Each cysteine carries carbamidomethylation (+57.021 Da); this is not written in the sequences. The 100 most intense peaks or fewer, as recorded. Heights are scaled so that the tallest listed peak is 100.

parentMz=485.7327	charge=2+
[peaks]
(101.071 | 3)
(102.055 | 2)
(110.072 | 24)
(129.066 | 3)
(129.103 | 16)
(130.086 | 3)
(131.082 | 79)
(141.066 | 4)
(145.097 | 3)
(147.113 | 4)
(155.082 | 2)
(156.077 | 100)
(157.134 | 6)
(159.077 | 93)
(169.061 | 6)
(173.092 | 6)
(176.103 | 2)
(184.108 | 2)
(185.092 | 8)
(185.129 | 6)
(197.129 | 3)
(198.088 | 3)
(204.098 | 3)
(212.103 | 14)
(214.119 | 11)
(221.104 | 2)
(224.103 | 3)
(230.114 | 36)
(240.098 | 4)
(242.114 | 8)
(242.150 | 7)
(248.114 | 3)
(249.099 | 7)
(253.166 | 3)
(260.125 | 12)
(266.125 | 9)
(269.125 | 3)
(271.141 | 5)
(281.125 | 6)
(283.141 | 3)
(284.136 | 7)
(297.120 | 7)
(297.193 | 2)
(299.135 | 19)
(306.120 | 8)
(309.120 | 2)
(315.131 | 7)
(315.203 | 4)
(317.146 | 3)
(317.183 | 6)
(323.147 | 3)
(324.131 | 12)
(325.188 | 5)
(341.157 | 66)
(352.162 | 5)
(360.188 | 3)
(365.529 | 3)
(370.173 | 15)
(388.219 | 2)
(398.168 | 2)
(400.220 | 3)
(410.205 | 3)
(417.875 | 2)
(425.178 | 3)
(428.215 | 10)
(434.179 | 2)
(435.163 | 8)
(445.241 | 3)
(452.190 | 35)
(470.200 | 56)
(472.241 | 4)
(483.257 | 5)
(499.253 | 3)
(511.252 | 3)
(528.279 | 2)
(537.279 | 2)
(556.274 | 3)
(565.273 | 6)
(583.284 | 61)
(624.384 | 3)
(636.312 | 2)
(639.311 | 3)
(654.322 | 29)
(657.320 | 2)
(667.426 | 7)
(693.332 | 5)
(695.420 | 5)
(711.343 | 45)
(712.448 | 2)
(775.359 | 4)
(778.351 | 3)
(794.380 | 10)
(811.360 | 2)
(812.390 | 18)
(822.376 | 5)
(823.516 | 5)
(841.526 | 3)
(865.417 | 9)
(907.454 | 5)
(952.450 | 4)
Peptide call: SATGALEGQH (0.99)
Modifications: none; Calculated mass: 969.4516 Da; Precursor error: -0.7 ppm; From protein: Cathepsin L-like (cpl-1, O45734); Species: Caenorhabditis elegans
Ions assigned: 101.071 is imm Q | 102.055 is imm E | 110.072 is imm H | 129.066 is internal-GA | 131.082 is a2 | 141.066 is b2-H2O | 145.097 is internal-AT-CO | 155.082 is internal-AT-H2O | 156.077 is y1 | 157.134 is internal-AL-CO | 159.077 is b2 | 173.092 is internal-AT | 185.129 is internal-AL | 212.103 is internal-ATG-H2O | 230.114 is internal-ATG | 242.114 is b3-H2O | 242.150 is internal-GAL | 260.125 is b3 | 266.125 is y2-H2O | 283.141 is y5-H2O++ | 284.136 is y2 | 297.120 is internal-EGQ-H2O | 299.135 is b4-H2O | 315.131 is internal-EGQ | 317.146 is b4 | 323.147 is y3-H2O | 324.131 is y3-NH3 | 341.157 is y3 | 370.173 is b5-H2O | 428.215 is internal-LEGQ | 452.190 is y4-H2O | 470.200 is y4 | 483.257 is b6-H2O | 565.273 is y5-H2O | 583.284 is y5 | 636.312 is y6-H2O | 654.322 is y6 | 693.332 is y7-H2O | 711.343 is y7 | 794.380 is y8-H2O | 812.390 is y8 | 865.417 is y9-H2O

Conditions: The sample derives from Caenorhabditis elegans. Protein cleavage by chymotrypsin.